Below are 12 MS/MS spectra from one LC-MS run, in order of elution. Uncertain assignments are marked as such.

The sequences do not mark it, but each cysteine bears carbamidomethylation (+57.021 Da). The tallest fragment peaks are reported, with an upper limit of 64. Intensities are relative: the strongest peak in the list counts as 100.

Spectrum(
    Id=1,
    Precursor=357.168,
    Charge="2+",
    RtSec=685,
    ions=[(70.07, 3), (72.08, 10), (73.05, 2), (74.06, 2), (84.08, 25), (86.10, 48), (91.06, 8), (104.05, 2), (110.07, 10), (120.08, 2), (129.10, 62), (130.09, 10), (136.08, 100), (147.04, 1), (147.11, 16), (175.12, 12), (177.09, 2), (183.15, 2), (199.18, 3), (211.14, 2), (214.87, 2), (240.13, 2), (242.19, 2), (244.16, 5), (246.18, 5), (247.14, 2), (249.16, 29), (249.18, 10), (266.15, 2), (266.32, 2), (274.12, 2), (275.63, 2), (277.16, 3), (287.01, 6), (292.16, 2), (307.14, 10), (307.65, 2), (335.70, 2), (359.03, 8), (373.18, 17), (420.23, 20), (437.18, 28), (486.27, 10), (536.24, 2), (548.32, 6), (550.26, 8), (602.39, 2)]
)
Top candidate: none found

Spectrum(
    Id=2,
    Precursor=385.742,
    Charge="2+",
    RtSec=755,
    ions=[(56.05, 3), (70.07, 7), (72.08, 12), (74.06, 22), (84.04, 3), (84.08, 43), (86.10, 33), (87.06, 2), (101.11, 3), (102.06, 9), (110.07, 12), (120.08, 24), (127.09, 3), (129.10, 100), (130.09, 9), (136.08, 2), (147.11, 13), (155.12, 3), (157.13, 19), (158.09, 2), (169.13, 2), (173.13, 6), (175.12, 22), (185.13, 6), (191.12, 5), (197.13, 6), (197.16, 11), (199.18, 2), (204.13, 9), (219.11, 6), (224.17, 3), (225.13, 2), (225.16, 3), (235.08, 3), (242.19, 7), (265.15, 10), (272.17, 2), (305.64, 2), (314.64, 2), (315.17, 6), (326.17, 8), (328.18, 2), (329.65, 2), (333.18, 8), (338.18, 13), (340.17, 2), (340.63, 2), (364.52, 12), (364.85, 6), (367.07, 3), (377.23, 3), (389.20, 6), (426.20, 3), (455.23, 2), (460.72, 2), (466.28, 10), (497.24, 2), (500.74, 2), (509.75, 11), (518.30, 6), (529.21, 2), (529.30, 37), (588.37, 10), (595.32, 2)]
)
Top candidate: KLPVEGK
Confidence: 55%
Peaks accounted for: immonium P 70.07, immonium V 72.08, immonium E-H2O 84.04, immonium K-NH3 84.08, immonium L/I 86.10, a1+ 101.11, immonium E 102.06, y1-H2O+ 129.10, y1-NH3+ 130.09, y1+ 147.11, y2+ 204.13, b2-H2O+ 224.17, b2-NH3+ 225.16, b2+ 242.19, y5++ 265.15, y3-H2O+ 315.17, internal-PVE 326.17, y3+ 333.18, precursor-NH3++ 377.23, y5+ 529.30

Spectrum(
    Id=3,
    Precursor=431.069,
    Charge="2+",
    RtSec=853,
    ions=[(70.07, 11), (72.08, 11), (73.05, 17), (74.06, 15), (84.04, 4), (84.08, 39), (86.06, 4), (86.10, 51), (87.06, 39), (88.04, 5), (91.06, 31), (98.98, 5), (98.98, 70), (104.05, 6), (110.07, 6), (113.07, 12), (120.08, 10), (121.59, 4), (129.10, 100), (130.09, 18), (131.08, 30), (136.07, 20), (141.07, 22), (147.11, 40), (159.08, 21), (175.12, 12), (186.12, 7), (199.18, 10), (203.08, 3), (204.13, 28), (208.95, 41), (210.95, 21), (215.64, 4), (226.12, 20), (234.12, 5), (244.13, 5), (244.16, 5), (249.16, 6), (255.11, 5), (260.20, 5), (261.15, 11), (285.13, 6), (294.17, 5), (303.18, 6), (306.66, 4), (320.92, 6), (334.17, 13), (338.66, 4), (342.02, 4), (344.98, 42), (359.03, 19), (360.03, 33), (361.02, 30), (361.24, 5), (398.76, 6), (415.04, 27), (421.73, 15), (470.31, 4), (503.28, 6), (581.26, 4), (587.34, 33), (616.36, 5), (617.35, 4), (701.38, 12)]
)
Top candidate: no reliable match

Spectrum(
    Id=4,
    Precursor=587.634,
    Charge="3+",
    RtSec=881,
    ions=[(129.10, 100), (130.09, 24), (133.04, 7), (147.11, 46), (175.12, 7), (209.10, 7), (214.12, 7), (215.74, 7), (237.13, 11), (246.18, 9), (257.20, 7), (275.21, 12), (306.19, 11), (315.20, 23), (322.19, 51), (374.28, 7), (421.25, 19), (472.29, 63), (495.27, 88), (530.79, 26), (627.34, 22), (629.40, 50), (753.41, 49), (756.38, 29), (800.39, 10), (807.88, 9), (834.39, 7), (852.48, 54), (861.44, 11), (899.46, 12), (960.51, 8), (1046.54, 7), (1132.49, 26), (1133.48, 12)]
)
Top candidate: no confident match
Seems to contain ions of: LAHVYSEVKK [z=2] - y1+ 147.11, y2+ 275.21, b3+ 322.19, y3+ 374.28, b4+ 421.25, y6+ 753.41, b7+ 800.39, y7+ 852.48, b8+ 899.46

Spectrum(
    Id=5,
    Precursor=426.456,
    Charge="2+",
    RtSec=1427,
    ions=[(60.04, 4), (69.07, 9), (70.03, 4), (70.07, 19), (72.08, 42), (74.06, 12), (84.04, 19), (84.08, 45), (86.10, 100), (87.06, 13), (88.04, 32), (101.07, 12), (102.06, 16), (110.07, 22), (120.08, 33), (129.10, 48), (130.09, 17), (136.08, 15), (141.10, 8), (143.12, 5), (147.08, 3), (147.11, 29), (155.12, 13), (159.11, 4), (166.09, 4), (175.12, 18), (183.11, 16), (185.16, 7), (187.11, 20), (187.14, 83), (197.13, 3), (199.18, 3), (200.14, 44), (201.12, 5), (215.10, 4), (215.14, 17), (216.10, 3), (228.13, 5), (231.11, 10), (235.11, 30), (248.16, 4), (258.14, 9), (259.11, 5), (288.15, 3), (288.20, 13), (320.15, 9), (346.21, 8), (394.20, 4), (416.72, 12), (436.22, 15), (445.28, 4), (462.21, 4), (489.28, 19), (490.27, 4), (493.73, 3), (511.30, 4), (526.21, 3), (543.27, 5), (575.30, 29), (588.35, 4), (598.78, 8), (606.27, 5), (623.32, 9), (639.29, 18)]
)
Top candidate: no confident match

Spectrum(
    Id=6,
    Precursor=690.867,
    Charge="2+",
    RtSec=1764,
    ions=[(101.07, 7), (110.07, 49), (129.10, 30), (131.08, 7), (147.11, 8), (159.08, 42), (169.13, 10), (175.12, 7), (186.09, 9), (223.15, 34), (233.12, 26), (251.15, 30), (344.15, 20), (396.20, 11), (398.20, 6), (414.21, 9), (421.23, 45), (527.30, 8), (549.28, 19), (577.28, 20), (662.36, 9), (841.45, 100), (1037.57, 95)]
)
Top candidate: SAGQPVPPTAVSGGR
Confidence: 90%
Intensity explained: 55%
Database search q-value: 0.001
Source protein: Uncharacterized protein (100120718, A0A7M7QXE5)
Location: 37-51
Order not fixed by the main ion series: S1-A2, G3-Q4, P5-V6, P7-G14
Peaks accounted for: immonium Q 101.07, a2+ 131.08, b2+ 159.08, y1+ 175.12, internal-GQ 186.09, b4+ 344.15, y9++ 421.23, y9+ 841.45, y11+ 1037.57

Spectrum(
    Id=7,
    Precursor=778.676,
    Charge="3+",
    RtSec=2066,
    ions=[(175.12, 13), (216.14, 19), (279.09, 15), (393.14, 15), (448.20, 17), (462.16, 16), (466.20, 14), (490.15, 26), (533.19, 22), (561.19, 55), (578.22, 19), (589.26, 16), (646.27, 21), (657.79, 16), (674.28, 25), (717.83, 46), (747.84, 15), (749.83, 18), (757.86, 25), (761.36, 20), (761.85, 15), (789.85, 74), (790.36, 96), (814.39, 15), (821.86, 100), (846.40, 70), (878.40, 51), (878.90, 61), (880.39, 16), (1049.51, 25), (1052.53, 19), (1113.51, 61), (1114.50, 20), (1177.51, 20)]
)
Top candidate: none found

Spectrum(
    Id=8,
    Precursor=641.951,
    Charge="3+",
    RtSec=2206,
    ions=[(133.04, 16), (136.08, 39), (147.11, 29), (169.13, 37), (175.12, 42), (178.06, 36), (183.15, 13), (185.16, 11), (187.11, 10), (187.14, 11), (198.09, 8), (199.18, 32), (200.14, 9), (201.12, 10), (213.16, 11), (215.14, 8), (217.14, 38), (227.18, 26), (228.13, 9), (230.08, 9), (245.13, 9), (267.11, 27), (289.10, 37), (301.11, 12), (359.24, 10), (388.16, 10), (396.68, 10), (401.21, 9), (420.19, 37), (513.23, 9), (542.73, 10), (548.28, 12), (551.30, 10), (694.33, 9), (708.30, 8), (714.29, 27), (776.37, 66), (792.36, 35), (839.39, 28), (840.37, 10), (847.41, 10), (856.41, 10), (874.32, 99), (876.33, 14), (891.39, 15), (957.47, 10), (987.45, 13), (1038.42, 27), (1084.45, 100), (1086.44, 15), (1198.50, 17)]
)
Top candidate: no confident match

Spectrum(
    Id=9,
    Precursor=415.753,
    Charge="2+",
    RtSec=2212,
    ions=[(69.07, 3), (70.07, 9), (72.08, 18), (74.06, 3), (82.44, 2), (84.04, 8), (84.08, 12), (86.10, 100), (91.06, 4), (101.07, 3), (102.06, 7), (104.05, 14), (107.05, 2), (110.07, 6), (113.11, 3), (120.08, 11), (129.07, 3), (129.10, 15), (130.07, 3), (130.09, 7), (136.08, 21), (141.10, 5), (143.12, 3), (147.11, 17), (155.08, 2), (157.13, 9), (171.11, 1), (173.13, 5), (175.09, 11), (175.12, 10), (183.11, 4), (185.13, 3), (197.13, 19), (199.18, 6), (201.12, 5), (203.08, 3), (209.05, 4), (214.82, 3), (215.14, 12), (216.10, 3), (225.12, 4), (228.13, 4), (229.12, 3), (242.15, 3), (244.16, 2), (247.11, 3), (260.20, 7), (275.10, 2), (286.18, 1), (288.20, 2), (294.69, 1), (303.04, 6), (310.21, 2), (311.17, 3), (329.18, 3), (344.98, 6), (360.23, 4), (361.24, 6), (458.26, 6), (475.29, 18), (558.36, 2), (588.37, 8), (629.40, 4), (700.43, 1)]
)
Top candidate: ELINTIK
Confidence: 90%
Intensity explained: 51%
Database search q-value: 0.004
Order not fixed by the main ion series: E1-L2
Peaks accounted for: immonium T 74.06, immonium E-H2O 84.04, immonium K-NH3 84.08, immonium L/I 86.10, a1+ 102.06, y1-H2O+ 129.10, y1-NH3+ 130.09, y1+ 147.11, a2+ 215.14, internal-NT 216.10, b2-H2O+ 225.12, internal-IN 228.13, y2+ 260.20, y5-NH3++ 286.18, y5++ 294.69, internal-INT-H2O 311.17, internal-INT 329.18, y3+ 361.24, y4-NH3+ 458.26, y4+ 475.29, y5+ 588.37

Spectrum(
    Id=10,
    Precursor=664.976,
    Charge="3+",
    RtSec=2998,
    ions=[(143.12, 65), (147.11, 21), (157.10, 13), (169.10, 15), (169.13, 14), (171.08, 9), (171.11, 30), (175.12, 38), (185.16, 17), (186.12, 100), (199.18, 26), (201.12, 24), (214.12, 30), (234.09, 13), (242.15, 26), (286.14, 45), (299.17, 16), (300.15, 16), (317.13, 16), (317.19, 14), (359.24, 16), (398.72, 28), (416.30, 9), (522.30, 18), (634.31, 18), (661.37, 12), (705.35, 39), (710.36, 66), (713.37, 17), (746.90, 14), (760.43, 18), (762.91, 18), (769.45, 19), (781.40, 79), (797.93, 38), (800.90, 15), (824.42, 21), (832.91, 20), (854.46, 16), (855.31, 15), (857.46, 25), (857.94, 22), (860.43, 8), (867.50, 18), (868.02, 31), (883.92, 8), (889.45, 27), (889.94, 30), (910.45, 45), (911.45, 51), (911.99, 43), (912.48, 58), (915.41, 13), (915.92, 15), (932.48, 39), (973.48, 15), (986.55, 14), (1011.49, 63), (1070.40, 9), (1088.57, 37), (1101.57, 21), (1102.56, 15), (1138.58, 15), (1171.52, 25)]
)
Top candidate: no peptide assigned

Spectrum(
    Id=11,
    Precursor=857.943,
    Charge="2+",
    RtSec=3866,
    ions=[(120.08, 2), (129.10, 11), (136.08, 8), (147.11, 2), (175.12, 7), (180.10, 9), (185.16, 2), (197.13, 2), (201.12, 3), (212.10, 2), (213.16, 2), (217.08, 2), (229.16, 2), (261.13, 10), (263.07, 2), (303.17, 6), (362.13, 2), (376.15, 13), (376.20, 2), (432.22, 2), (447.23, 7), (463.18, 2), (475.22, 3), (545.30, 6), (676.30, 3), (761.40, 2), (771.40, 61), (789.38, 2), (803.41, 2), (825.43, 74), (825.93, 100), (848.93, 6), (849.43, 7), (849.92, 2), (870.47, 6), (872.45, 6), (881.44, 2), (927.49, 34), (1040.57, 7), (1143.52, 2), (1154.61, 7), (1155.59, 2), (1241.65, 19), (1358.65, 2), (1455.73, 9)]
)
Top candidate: unassigned
Seems to contain ions of: LM(ox)DVSNLGVPEIEQR [z=2] - y1+ 175.12, b2+ 261.13, y2+ 303.17, b3+ 376.15, y3+ 432.22, b4+ 475.22, y4+ 545.30, b6+ 676.30, y6+ 771.40, b7+ 789.38, y7+ 870.47, y8+ 927.49, y9+ 1040.57, y10+ 1154.61, y11+ 1241.65

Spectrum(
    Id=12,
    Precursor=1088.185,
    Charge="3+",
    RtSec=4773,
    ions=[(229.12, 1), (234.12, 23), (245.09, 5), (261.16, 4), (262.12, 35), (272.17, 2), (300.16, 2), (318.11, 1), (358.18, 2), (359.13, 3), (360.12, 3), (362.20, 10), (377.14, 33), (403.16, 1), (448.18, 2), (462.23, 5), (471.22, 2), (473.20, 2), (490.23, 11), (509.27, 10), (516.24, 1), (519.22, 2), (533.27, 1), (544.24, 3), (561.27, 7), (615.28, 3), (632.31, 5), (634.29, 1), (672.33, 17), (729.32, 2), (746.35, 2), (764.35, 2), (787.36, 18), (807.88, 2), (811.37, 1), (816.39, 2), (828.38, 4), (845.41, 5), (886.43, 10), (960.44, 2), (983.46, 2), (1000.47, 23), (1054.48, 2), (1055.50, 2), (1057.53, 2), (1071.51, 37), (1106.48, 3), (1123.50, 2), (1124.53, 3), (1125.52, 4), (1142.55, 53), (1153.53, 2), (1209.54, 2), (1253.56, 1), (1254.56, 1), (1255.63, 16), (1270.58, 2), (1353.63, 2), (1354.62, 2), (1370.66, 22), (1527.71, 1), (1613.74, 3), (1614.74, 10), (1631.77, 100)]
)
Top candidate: unknown

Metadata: In terms of species, the sample is from Nasonia vitripennis. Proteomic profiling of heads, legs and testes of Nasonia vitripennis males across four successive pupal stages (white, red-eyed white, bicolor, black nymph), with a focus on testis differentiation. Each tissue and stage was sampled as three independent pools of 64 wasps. Digestion of the proteins employed trypsin. Source instrument: Q Exactive HF.